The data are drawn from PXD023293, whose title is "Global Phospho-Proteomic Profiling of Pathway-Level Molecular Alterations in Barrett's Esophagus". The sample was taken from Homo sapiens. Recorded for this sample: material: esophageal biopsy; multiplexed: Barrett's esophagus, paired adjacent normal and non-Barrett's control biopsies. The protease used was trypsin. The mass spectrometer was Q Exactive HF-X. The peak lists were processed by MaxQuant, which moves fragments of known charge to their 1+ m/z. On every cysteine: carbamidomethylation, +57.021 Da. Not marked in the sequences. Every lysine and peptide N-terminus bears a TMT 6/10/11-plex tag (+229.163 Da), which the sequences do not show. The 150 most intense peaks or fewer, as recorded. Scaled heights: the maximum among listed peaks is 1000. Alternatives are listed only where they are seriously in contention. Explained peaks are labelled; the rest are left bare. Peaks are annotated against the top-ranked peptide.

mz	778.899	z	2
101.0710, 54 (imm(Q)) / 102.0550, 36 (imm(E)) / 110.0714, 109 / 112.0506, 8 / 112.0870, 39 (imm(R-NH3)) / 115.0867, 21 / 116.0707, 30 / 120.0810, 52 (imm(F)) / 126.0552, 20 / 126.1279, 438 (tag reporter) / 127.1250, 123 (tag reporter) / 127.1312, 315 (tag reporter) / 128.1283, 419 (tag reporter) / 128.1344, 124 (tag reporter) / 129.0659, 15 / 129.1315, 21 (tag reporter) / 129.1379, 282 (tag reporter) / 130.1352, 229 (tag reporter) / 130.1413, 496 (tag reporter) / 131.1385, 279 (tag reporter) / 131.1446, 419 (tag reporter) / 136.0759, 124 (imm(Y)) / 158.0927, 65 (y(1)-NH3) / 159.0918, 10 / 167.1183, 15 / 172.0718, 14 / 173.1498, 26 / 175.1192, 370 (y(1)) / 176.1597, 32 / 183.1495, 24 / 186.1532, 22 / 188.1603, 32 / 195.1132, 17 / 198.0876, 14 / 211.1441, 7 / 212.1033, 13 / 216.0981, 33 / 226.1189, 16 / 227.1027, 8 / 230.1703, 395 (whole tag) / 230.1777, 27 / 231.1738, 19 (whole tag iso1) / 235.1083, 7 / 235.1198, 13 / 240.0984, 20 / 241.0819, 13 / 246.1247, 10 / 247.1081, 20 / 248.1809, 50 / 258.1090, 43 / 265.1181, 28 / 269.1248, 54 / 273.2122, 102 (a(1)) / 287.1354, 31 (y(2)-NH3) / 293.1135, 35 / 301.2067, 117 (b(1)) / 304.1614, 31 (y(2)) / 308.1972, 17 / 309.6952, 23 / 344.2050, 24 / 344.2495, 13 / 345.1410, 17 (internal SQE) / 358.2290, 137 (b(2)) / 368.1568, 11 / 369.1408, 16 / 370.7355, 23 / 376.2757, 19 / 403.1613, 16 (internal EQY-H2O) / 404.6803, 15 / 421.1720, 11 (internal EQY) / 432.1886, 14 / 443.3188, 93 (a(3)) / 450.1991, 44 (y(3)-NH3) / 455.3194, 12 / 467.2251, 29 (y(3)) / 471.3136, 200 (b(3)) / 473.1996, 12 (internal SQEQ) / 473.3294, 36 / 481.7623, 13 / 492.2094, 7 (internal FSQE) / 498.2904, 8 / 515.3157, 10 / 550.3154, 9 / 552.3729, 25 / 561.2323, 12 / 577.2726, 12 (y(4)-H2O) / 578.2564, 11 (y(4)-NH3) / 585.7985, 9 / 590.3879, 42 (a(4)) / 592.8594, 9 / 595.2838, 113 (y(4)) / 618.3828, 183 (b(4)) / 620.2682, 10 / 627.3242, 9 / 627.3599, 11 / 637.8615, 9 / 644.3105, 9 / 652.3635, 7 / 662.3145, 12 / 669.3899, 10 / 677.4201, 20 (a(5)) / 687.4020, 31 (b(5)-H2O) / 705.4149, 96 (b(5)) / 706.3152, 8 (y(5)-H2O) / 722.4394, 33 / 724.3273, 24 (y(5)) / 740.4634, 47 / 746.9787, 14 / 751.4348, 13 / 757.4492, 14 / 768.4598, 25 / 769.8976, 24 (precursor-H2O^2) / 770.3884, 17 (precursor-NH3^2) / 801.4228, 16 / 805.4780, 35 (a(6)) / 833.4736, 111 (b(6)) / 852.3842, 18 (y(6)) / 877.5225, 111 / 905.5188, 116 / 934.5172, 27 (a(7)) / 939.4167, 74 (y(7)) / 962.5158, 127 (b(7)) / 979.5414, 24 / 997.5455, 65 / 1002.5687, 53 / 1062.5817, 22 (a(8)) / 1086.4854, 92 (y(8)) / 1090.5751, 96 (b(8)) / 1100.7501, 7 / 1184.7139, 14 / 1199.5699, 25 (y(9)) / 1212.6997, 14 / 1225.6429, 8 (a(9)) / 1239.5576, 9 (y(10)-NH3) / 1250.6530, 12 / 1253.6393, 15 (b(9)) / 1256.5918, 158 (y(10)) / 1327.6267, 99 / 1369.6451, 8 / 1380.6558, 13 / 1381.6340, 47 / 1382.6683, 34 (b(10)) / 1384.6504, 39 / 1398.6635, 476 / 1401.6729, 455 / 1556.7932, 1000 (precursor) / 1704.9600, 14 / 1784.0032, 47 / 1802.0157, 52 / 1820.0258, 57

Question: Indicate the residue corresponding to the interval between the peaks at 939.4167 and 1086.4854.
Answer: gap=147.0687; residue=phenylalanine (F); residue mass=147.0684

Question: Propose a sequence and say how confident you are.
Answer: AGLFSQEQYER (99%)

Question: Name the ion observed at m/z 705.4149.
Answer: Peak m/z 705.4149 -> b(5): the first 5 residues (AGLFS), charge 1+.

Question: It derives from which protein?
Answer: Transmembrane protein 40 (TMEM40, Q8WWA1), residues 37 to 47.

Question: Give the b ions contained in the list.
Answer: b1, b2, b3, b4, b5, b6, b7, b8, b9 and b10.

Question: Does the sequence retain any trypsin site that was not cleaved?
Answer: Missed sites: 0.